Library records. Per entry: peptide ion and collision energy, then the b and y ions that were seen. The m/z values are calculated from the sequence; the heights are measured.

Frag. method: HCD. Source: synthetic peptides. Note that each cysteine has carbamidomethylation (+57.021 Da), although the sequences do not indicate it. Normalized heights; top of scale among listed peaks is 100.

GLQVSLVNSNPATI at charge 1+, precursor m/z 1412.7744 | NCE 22
mz: 299.1714, height: 3.50, assignment: b3
mz: 398.2398, height: 3.25, assignment: b4
mz: 401.2395, height: 21.59, assignment: y4
mz: 485.2718, height: 5.13, assignment: b5
mz: 515.2824, height: 7.99, assignment: y5
mz: 598.3559, height: 25.54, assignment: b6
mz: 697.4243, height: 73.44, assignment: b7
mz: 716.3574, height: 42.19, assignment: y7
mz: 811.4672, height: 33.45, assignment: b8
mz: 815.4258, height: 28.25, assignment: y8
mz: 898.4993, height: 40.62, assignment: b9
mz: 928.5098, height: 9.20, assignment: y9
mz: 1012.5422, height: 100.00, assignment: b10
mz: 1015.5419, height: 17.76, assignment: y10
mz: 1109.5950, height: 7.51, assignment: b11
mz: 1114.6102, height: 6.76, assignment: y11
mz: 1180.6321, height: 28.20, assignment: b12
mz: 1242.6688, height: 6.98, assignment: y12
mz: 1281.6797, height: 49.10, assignment: b13

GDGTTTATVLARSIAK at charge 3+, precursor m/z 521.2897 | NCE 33
mz: 147.1128, height: 88.38, assignment: y1
mz: 173.0557, height: 45.48, assignment: b2
mz: 218.1499, height: 34.13, assignment: y2
mz: 230.0771, height: 13.31, assignment: b3
mz: 331.1248, height: 6.38, assignment: b4
mz: 379.7478, height: 4.56, assignment: y7^2+
mz: 418.2660, height: 5.47, assignment: y4
mz: 429.2820, height: 6.41, assignment: y8^2+
mz: 479.8058, height: 31.91, assignment: y9^2+
mz: 515.3244, height: 43.60, assignment: y10^2+
mz: 565.8482, height: 68.90, assignment: y11^2+
mz: 574.3671, height: 6.51, assignment: y5
mz: 616.3721, height: 100.00, assignment: y12^2+
mz: 645.4042, height: 28.22, assignment: y6
mz: 666.8959, height: 16.41, assignment: y13^2+
mz: 695.4066, height: 47.85, assignment: y14^2+
mz: 758.4883, height: 43.21, assignment: y7
mz: 857.5567, height: 21.90, assignment: y8
mz: 958.6044, height: 29.59, assignment: y9
mz: 1029.6415, height: 15.86, assignment: y10

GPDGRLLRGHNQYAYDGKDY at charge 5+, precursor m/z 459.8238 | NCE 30
mz: 155.0815, height: 2.72, assignment: b2
mz: 182.0812, height: 6.51, assignment: y1
mz: 241.6159, height: 0.61, assignment: y4^2+
mz: 270.1085, height: 2.27, assignment: b3
mz: 297.1081, height: 3.98, assignment: y2
mz: 299.1294, height: 1.99, assignment: y5^2+
mz: 353.8651, height: 2.40, assignment: b10^3+
mz: 380.6610, height: 2.46, assignment: y6^2+
mz: 391.8794, height: 25.46, assignment: b11^3+
mz: 416.1796, height: 17.37, assignment: y7^2+
mz: 433.2538, height: 0.75, assignment: b8^2+
mz: 434.5656, height: 100.00, assignment: b12^3+
mz: 482.2245, height: 23.72, assignment: y4
mz: 483.2310, height: 7.03, assignment: b5
mz: 488.9200, height: 14.36, assignment: b13^3+
mz: 512.5991, height: 6.35, assignment: b14^3+
mz: 530.2939, height: 20.46, assignment: b10^2+
mz: 587.3154, height: 31.81, assignment: b11^2+
mz: 597.2515, height: 20.17, assignment: y5
mz: 651.3447, height: 44.82, assignment: b12^2+
mz: 732.8763, height: 11.14, assignment: b13^2+
mz: 760.3148, height: 7.02, assignment: y6
mz: 768.3950, height: 8.44, assignment: b14^2+
mz: 831.3519, height: 0.92, assignment: y7

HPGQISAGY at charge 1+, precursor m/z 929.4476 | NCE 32
mz: 182.0812, height: 1.48, assignment: y1
mz: 235.1190, height: 100.00, assignment: b2
mz: 239.1026, height: 9.93, assignment: y2
mz: 292.1404, height: 4.90, assignment: b3
mz: 310.1397, height: 3.68, assignment: y3
mz: 397.1718, height: 7.32, assignment: y4
mz: 420.1990, height: 13.09, assignment: b4
mz: 510.2558, height: 5.64, assignment: y5
mz: 533.2831, height: 9.63, assignment: b5
mz: 620.3151, height: 7.33, assignment: b6
mz: 638.3144, height: 3.50, assignment: y6
mz: 691.3522, height: 4.99, assignment: b7
mz: 695.3359, height: 2.69, assignment: y7
mz: 748.3737, height: 13.82, assignment: b8
mz: 792.3887, height: 29.66, assignment: y8

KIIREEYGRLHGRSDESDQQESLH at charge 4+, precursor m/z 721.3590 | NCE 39
mz: 156.0768, height: 100.00, assignment: y1
mz: 269.1608, height: 6.49, assignment: y2
mz: 356.1928, height: 3.41, assignment: y3
mz: 485.2354, height: 1.20, assignment: y4
mz: 511.3715, height: 1.35, assignment: b4
mz: 573.3250, height: 4.30, assignment: b9^2+
mz: 604.3272, height: 12.40, assignment: b15^3+
mz: 613.2940, height: 1.00, assignment: y5
mz: 647.3414, height: 2.55, assignment: b16^3+
mz: 676.3521, height: 2.03, assignment: b17^3+
mz: 698.3964, height: 1.03, assignment: b11^2+
mz: 714.6944, height: 34.25, assignment: b18^3+
mz: 757.3806, height: 6.81, assignment: b19^3+
mz: 769.4567, height: 3.82, assignment: b6
mz: 800.0668, height: 7.79, assignment: b20^3+
mz: 843.0810, height: 11.35, assignment: b21^3+
mz: 856.3795, height: 1.09, assignment: y7
mz: 872.0917, height: 7.32, assignment: b22^3+
mz: 905.9872, height: 2.83, assignment: b15^2+
mz: 909.7864, height: 1.87, assignment: b23^3+

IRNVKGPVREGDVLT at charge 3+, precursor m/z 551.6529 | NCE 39
mz: 120.0655, height: 9.64, assignment: y1
mz: 233.1496, height: 1.48, assignment: y2
mz: 270.1924, height: 1.41, assignment: b2
mz: 306.2030, height: 0.21, assignment: b5^2+
mz: 334.7137, height: 0.82, assignment: b6^2+
mz: 383.2401, height: 0.18, assignment: b7^2+
mz: 384.2354, height: 1.73, assignment: b3
mz: 432.7743, height: 0.26, assignment: b8^2+
mz: 483.3038, height: 1.93, assignment: b4
mz: 510.8249, height: 0.73, assignment: b9^2+
mz: 575.3462, height: 0.70, assignment: b10^2+
mz: 603.8569, height: 0.83, assignment: b11^2+
mz: 611.3987, height: 2.03, assignment: b5
mz: 661.3704, height: 100.00, assignment: b12^2+
mz: 668.4202, height: 0.62, assignment: b6
mz: 710.9046, height: 8.85, assignment: b13^2+
mz: 767.4467, height: 2.20, assignment: b14^2+
mz: 1042.5527, height: 0.39, assignment: y10

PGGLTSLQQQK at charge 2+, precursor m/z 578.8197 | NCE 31
mz: 147.1128, height: 41.04, assignment: y1
mz: 155.0815, height: 51.22, assignment: b2
mz: 212.1030, height: 55.37, assignment: b3
mz: 275.1714, height: 14.03, assignment: y2
mz: 325.1870, height: 46.34, assignment: b4
mz: 403.2299, height: 27.64, assignment: y3
mz: 426.2347, height: 18.05, assignment: b5
mz: 513.2667, height: 13.68, assignment: b6
mz: 531.2885, height: 23.69, assignment: y4
mz: 626.3508, height: 10.28, assignment: b7
mz: 644.3726, height: 34.11, assignment: y5
mz: 731.4046, height: 62.74, assignment: y6
mz: 754.4094, height: 13.55, assignment: b8
mz: 832.4523, height: 100.00, assignment: y7
mz: 882.4680, height: 6.48, assignment: b9
mz: 945.5364, height: 9.47, assignment: y8
mz: 1002.5579, height: 29.17, assignment: y9
mz: 1010.5266, height: 11.08, assignment: b10
mz: 1059.5793, height: 64.40, assignment: y10

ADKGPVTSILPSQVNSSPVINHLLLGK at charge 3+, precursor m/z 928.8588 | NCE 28
mz: 147.1128, height: 6.62, assignment: y1
mz: 187.0713, height: 1.64, assignment: b2
mz: 204.1343, height: 41.65, assignment: y2
mz: 315.1663, height: 14.51, assignment: b3
mz: 317.2183, height: 35.21, assignment: y3
mz: 372.1878, height: 22.42, assignment: b4
mz: 378.6980, height: 1.47, assignment: b8^2+
mz: 397.7478, height: 2.70, assignment: y7^2+
mz: 430.3024, height: 21.52, assignment: y4
mz: 435.2400, height: 3.96, assignment: b9^2+
mz: 454.2898, height: 3.36, assignment: y8^2+
mz: 491.7820, height: 3.14, assignment: b10^2+
mz: 503.8240, height: 2.61, assignment: y9^2+
mz: 540.3084, height: 6.88, assignment: b11^2+
mz: 543.3865, height: 11.59, assignment: y5
mz: 552.3504, height: 79.49, assignment: y10^2+
mz: 568.3090, height: 28.88, assignment: b6
mz: 583.8244, height: 4.00, assignment: b12^2+
mz: 595.8664, height: 23.86, assignment: y11^2+
mz: 647.8537, height: 14.97, assignment: b13^2+
mz: 669.3566, height: 16.92, assignment: b7
mz: 680.4454, height: 12.24, assignment: y6
mz: 696.4039, height: 20.51, assignment: y13^2+
mz: 697.3879, height: 18.65, assignment: b14^2+
mz: 745.9381, height: 13.65, assignment: y14^2+
mz: 754.4094, height: 14.84, assignment: b15^2+
mz: 756.3887, height: 10.70, assignment: b8
mz: 794.4883, height: 20.69, assignment: y7
mz: 797.9254, height: 10.22, assignment: b16^2+
mz: 809.9674, height: 3.98, assignment: y15^2+
mz: 841.4414, height: 9.40, assignment: b17^2+
mz: 869.4727, height: 34.77, assignment: b9
mz: 902.0098, height: 71.83, assignment: y17^2+
mz: 907.5724, height: 16.32, assignment: y8
mz: 939.5020, height: 5.14, assignment: b19^2+
mz: 958.5518, height: 24.80, assignment: y18^2+
mz: 982.5568, height: 92.92, assignment: b10
mz: 1006.6407, height: 6.77, assignment: y9
mz: 1015.0939, height: 3.39, assignment: y19^2+
mz: 1058.6099, height: 8.24, assignment: y20^2+
mz: 1079.6095, height: 2.58, assignment: b11
mz: 1103.6935, height: 100.00, assignment: y10
mz: 1109.1337, height: 8.91, assignment: y21^2+
mz: 1121.5950, height: 5.21, assignment: b22^2+
mz: 1166.6416, height: 6.88, assignment: b12
mz: 1178.1370, height: 6.90, assignment: b23^2+
mz: 1190.7256, height: 25.37, assignment: y11
mz: 1207.1943, height: 10.86, assignment: y23^2+
mz: 1234.6790, height: 8.09, assignment: b24^2+
mz: 1235.7051, height: 20.26, assignment: y24^2+
mz: 1277.7576, height: 29.49, assignment: y12
mz: 1291.2211, height: 5.79, assignment: b25^2+
mz: 1294.7002, height: 15.33, assignment: b13
mz: 1391.8005, height: 34.59, assignment: y13
mz: 1393.7686, height: 14.94, assignment: b14
mz: 1490.8689, height: 10.77, assignment: y14
mz: 1507.8115, height: 3.60, assignment: b15
mz: 1594.8435, height: 2.90, assignment: b16
mz: 1681.8755, height: 7.09, assignment: b17
mz: 1705.9596, height: 2.17, assignment: y16
mz: 1803.0123, height: 6.54, assignment: y17

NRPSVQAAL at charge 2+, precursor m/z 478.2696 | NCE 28
mz: 132.1019, height: 34.91, assignment: y1
mz: 203.1390, height: 40.33, assignment: y2
mz: 271.1513, height: 14.67, assignment: b2
mz: 274.1761, height: 5.77, assignment: y3
mz: 277.6559, height: 3.83, assignment: b5^2+
mz: 341.6852, height: 91.11, assignment: b6^2+
mz: 368.2041, height: 4.97, assignment: b3
mz: 377.2037, height: 100.00, assignment: b7^2+
mz: 402.2347, height: 2.28, assignment: y4
mz: 412.7223, height: 23.32, assignment: b8^2+
mz: 455.2361, height: 6.58, assignment: b4
mz: 554.3045, height: 39.72, assignment: b5
mz: 682.3631, height: 74.07, assignment: b6
mz: 685.3879, height: 3.68, assignment: y7
mz: 753.4002, height: 92.97, assignment: b7
mz: 824.4373, height: 43.99, assignment: b8

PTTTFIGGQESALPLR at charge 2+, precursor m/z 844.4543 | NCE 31
mz: 175.1190, height: 8.32, assignment: y1
mz: 199.1077, height: 14.67, assignment: b2
mz: 288.2030, height: 1.00, assignment: y2
mz: 300.1554, height: 10.25, assignment: b3
mz: 385.2558, height: 38.55, assignment: y3
mz: 401.2031, height: 16.50, assignment: b4
mz: 498.3398, height: 7.82, assignment: y4
mz: 548.2715, height: 19.67, assignment: b5
mz: 569.3770, height: 4.17, assignment: y5
mz: 570.8222, height: 0.70, assignment: y11^2+
mz: 644.3564, height: 2.83, assignment: y12^2+
mz: 656.4090, height: 11.35, assignment: y6
mz: 661.3555, height: 9.50, assignment: b6
mz: 785.4516, height: 8.91, assignment: y7
mz: 903.4570, height: 1.57, assignment: b9
mz: 913.5101, height: 5.29, assignment: y8
mz: 970.5316, height: 20.73, assignment: y9
mz: 1027.5531, height: 100.00, assignment: y10
mz: 1140.6372, height: 43.77, assignment: y11
mz: 1190.5688, height: 1.17, assignment: b12
mz: 1287.7056, height: 20.23, assignment: y12
mz: 1303.6528, height: 1.11, assignment: b13
mz: 1388.7533, height: 10.19, assignment: y13
mz: 1489.8009, height: 10.25, assignment: y14
mz: 1590.8486, height: 2.77, assignment: y15

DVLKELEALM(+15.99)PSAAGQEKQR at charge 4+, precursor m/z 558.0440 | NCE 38
mz: 175.1190, height: 23.63, assignment: y1
mz: 215.1026, height: 13.76, assignment: b2
mz: 216.1399, height: 1.72, assignment: y3^2+
mz: 303.1775, height: 9.53, assignment: y2
mz: 328.1867, height: 3.82, assignment: b3
mz: 344.6905, height: 1.86, assignment: y5^2+
mz: 357.8562, height: 10.17, assignment: y10^3+
mz: 373.2012, height: 10.92, assignment: y6^2+
mz: 406.8680, height: 1.76, assignment: y11^3+
mz: 408.7198, height: 17.50, assignment: y7^2+
mz: 431.2725, height: 12.62, assignment: y3
mz: 444.2383, height: 23.30, assignment: y8^2+
mz: 487.7543, height: 34.08, assignment: y9^2+
mz: 536.2807, height: 100.00, assignment: y10^2+
mz: 560.3151, height: 15.27, assignment: y4
mz: 585.3243, height: 8.61, assignment: b5
mz: 609.7984, height: 7.71, assignment: y11^2+
mz: 688.3737, height: 7.67, assignment: y5
mz: 698.4083, height: 7.88, assignment: b6
mz: 745.3951, height: 37.26, assignment: y6
mz: 816.4323, height: 28.56, assignment: y7
mz: 827.4509, height: 13.57, assignment: b7
mz: 887.4694, height: 25.78, assignment: y8
mz: 898.4880, height: 31.03, assignment: b8
mz: 974.5014, height: 32.89, assignment: y9
mz: 1011.5721, height: 8.47, assignment: b9
mz: 1071.5542, height: 8.90, assignment: y10

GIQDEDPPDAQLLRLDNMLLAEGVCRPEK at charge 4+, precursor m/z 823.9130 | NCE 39
mz: 147.1128, height: 32.03, assignment: y1
mz: 171.1128, height: 48.49, assignment: b2
mz: 187.1077, height: 8.29, assignment: y3^2+
mz: 299.1714, height: 26.10, assignment: b3
mz: 373.2082, height: 30.10, assignment: y3
mz: 414.1983, height: 12.92, assignment: b4
mz: 423.2185, height: 15.83, assignment: y7^2+
mz: 487.7398, height: 18.25, assignment: y8^2+
mz: 523.2584, height: 16.11, assignment: y9^2+
mz: 529.3093, height: 11.03, assignment: y4
mz: 543.2409, height: 6.82, assignment: b5
mz: 579.8004, height: 11.61, assignment: y10^2+
mz: 634.3292, height: 19.15, assignment: y16^3+
mz: 689.3399, height: 40.80, assignment: y5
mz: 788.4083, height: 18.80, assignment: y6
mz: 845.4298, height: 100.00, assignment: y7
mz: 879.1280, height: 35.67, assignment: y23^3+
mz: 974.4724, height: 58.15, assignment: y8
mz: 1045.5095, height: 98.63, assignment: y9
mz: 1064.0743, height: 8.45, assignment: y18^2+
mz: 1128.1035, height: 8.36, assignment: y19^2+
mz: 1158.5936, height: 56.35, assignment: y10
mz: 1163.6221, height: 26.00, assignment: y20^2+
mz: 1221.1356, height: 10.69, assignment: y21^2+
mz: 1269.6620, height: 48.39, assignment: y22^2+
mz: 1271.6776, height: 19.91, assignment: y11
mz: 1318.1884, height: 11.66, assignment: y23^2+
mz: 1516.7610, height: 12.85, assignment: y13